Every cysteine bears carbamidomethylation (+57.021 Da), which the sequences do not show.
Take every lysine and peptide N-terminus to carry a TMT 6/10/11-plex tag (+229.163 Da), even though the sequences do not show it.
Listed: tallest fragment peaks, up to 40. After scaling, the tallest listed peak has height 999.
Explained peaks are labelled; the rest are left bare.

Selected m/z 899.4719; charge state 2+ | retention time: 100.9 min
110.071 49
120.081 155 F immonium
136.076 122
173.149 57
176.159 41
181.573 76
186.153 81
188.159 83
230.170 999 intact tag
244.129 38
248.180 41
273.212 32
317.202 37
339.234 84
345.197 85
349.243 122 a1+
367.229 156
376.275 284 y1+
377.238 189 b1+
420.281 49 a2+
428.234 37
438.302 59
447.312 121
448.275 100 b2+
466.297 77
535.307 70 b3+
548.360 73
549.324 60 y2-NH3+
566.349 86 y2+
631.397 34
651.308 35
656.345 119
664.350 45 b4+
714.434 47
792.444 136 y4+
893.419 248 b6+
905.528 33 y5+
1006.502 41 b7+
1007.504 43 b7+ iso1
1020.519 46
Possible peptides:
1) FASENDLPEW[Trp->Kynurenin]K: 0.90
Modified residues: oxidation to kynurenine on W10
Molecular formula: C76[13C]8H126N16[15N]2O25
Precursor mass error: -3.2 ppm
Matched intensity: 62%
Bond coverage: 8 of 10
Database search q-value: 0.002
Precursor neutral mass: 1796.929 Da

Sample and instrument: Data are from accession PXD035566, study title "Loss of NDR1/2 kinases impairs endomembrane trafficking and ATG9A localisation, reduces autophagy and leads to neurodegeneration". Sample from Mus musculus. Sample conditions: strain: C57BL/6J background; material: hippocampus; time: postnatal day 20; extract: total proteome (phospho-enrichment flow-through), high-pH reversed-phase fraction; tmt mix: 5 control and 5 Ndr1/2 double knockout hippocampi; fraction: high-pH fraction 4. Digested with trypsin. Acquisition details: instrument Orbitrap Eclipse, fragmentation HCD.